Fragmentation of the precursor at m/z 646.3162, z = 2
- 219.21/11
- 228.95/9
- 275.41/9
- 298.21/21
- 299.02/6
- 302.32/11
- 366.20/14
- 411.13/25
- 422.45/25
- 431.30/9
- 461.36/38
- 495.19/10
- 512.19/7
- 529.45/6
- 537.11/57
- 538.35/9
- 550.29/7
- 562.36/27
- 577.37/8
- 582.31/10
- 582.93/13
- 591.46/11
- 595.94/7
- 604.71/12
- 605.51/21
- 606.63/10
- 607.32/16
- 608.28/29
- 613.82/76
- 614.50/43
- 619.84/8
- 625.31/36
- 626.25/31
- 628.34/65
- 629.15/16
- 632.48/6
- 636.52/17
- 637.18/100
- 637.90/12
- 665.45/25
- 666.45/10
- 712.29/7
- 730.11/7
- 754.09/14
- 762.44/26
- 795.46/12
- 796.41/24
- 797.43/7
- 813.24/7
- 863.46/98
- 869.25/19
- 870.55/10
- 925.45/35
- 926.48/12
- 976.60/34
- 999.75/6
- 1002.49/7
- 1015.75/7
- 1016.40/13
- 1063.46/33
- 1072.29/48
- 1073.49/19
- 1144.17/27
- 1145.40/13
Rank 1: NNSITISTGNDR - confident, 99%
Modifications: none
Theoretical neutral mass: 1290.6164 Da
Intensity explained: 33%
Bonds covered: 7 of 11
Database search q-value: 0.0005
Protein: AbrB/MazE/SpoVT family DNA-binding domain-containing protein (FXB42_07865, A0A5D0WN64)
Protein positions: 115-126
Organism: Acetobacterium wieringae
Observed mass: 1290.618 Da
Ions assigned: b3-H2O (298.21) | y4 (461.36) | b5-H2O (512.19) | y5 (562.36) | b6-H2O (625.31) | y6-NH3 (632.48) | precursor-H2O^2+ (637.18) | b7-H2O (712.29) | y7 (762.44) | y8 (863.46) | b9-H2O (870.55) | y9 (976.60) | b10 (1002.49) | y10 (1063.46)

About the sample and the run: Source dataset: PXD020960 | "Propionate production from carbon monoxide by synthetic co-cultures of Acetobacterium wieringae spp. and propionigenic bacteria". Species listed for the study: Acetobacterium wieringae and Anaerotignum neopropionicum DSM 3847. Sample conditions: strain: Acetobacterium wieringae strain JM + Anaerotignum neopropionicum DSM 3847; material: cell pellet; treatment: carbon monoxide with 20 mM acetate; medium: basal medium with 1 mM formate, 0.1 g/L yeast extract, 20 mM acetate, CO/N2/CO2 (50:30:20) headspace; time: day 15; extract: SDS lysate, in-gel trypsin digest; fraction: gel slice 3. Digestion enzyme: trypsin. Data were collected with CID fragmentation on LTQ Orbitrap. The fragment scans are low resolution (about ±0.5 m/z).